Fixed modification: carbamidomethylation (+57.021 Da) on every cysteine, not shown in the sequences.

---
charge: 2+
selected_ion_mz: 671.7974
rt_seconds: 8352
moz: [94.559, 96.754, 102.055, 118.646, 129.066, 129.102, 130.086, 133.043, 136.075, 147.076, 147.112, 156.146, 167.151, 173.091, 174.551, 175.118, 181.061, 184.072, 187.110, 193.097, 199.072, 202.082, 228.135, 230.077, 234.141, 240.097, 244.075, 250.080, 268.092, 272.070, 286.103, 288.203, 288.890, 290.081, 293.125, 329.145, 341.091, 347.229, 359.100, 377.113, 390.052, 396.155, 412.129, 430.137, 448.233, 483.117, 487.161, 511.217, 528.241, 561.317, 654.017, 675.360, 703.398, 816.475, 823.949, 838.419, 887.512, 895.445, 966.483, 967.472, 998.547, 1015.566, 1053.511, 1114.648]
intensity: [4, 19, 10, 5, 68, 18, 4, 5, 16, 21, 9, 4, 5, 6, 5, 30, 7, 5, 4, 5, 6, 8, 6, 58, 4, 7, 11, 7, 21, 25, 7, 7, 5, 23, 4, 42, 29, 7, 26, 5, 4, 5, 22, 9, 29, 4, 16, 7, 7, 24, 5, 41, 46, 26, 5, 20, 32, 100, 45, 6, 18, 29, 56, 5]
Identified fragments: y1 175.118 | y2 288.203 | y3 448.233 | y4 561.317 | y5 675.360 | y6 838.419 | y7 895.445 | y8 966.483 | y9 1053.511 | b2 290.081 | b3 377.113 | b2-H2O 272.070 | b3-H2O 359.100 | b4-H2O 430.137 | b5-H2O 487.161 | a1 102.055 | internal AG 129.066 | internal NL 228.135 | imm C(cam) 133.043 | imm Y 136.075
Proposed peptide: ECSAGYNLCLR
Certainty: 99%
Formula: C54H87N17O19S2 | Precursor error: -0.2 ppm | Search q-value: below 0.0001 | From protein: IMS import disulfide relay-system CHCH-CHCH-like Cx9C domain-containing protein (TRIADDRAFT_63656, B3RP73) | Neutral mass: 1341.580 Da | Order not shown by the fragments: E1-C2

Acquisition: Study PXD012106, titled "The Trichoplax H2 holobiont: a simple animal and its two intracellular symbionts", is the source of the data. Sample organism: Trichoplax sp. H2. Sample conditions: material: whole animals. Protease used: trypsin. Instrument used: Q Exactive. Fragmentation used: HCD.